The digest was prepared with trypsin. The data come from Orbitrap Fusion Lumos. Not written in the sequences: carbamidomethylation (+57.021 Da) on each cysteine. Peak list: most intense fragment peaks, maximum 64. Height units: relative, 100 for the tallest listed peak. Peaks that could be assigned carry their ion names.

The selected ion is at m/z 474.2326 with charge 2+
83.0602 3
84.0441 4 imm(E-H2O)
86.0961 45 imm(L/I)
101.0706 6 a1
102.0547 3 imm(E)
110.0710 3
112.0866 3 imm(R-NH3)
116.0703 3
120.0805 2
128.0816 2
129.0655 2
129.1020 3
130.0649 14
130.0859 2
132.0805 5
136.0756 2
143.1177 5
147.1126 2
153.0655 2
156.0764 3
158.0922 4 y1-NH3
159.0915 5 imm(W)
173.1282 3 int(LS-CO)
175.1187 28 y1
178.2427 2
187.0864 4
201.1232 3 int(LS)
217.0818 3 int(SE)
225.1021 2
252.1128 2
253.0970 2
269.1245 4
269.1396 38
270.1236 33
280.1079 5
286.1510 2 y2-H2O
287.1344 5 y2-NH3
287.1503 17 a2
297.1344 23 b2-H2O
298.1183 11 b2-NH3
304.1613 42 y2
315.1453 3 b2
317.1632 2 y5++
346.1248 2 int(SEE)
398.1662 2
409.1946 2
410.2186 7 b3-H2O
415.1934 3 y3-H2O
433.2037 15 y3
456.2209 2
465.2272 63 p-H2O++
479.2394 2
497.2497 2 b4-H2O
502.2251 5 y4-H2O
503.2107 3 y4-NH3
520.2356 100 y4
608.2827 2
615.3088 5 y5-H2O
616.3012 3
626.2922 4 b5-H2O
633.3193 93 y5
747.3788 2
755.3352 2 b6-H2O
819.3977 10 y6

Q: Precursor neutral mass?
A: The calculation (m/z − 1.00728) × 2 returns 946.451 Da.

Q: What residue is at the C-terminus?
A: Arginine (R).

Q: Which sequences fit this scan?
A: QWLSEER
Match probability: 99%

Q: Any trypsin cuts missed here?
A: No missed sites.

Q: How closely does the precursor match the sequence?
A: By calculation the m/z is 474.2327, which means an error of -0.2 ppm.

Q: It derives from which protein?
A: Major outer membrane protein OmpA (PI172_0587, A0AAD1F6L6), residues 343 to 349; it is shared, with other genes numbering 12.

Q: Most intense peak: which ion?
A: The signal at m/z 520.2356 is annotated y4: the last 4 residues (SEER), charge 1+.